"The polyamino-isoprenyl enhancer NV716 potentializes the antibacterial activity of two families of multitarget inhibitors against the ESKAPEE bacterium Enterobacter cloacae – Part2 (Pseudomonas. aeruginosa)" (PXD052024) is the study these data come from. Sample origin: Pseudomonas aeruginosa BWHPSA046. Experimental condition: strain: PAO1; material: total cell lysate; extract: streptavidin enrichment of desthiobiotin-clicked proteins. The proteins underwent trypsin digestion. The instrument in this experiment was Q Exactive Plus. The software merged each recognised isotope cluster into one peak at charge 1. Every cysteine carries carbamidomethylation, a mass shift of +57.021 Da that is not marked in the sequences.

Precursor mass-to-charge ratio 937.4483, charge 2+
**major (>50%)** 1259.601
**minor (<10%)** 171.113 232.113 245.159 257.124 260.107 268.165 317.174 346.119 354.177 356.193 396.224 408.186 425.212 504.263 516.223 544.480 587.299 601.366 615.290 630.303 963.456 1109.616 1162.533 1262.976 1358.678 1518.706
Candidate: VAGQCVPAQCSDLELAR
Estimated confidence: probable
Mods: only the fixed ones
Elemental formula: C76H128N24O27S2
Theoretical neutral mass: 1872.8822 Da
Bond coverage: 6 of 16
Measured neutral mass: 1872.882 Da
Order not shown by the fragments: V1-A2, G3-Q4, P7-Q9, C10-D12, L13-R17
Fragment assignments:
| m/z | ion |
|---|---|
| 1259.601 | y_11 |
| 1358.678 | y_12 |
| 516.223 | b_5 |
| 1518.706 | y_13 |
| 963.456 | y_8 |
| 346.119 | int(GQC) |
| 630.303 | y_11^2 |
| 257.124 | int(AGQ) |
| 268.165 | int(VPA) |
| 356.193 | b_4 |
| 171.113 | b_2 |
| 601.366 | y_5 |
| 260.107 | int(CV) |
| 615.290 | b_6 |
| 396.224 | int(VPAQ) |
| 587.299 | a_6 |
| 232.113 | int(CV-CO) |